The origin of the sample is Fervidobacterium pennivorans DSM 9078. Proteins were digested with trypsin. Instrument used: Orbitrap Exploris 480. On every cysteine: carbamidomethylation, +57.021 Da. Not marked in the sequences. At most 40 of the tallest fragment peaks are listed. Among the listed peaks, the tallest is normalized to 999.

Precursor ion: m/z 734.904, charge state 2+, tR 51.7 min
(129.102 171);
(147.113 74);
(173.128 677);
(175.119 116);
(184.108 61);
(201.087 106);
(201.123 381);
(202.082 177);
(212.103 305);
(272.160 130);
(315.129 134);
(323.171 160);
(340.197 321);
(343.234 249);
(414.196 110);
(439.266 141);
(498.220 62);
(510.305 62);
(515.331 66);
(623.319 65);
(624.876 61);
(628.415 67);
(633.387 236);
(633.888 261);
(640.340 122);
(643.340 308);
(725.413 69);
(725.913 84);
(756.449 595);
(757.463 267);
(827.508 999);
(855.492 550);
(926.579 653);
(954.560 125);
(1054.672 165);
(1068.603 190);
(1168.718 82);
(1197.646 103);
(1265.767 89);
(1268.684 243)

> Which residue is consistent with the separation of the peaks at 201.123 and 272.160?
The residue mass of alanine (A) is 71.037, which matches the gap of 71.037.

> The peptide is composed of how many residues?
It has 14 residues.

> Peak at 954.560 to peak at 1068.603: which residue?
The spacing of 114.043 matches asparagine (N), whose residue mass is 114.043.

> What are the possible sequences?
TVAENVVLGNEPVK
Probability correct: 99%

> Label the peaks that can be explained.
173.128 -> a2, 855.492 -> y8, 201.123 -> b2, 643.340 -> y6, 343.234 -> y3, 1268.684 -> y12, 1068.603 -> y10, 129.102 -> y1-H2O, 315.129 -> int AEN, 272.160 -> b3, 954.560 -> y9, 414.196 -> int VAEN, 1197.646 -> y11, 147.113 -> y1, 498.220 -> b5-NH3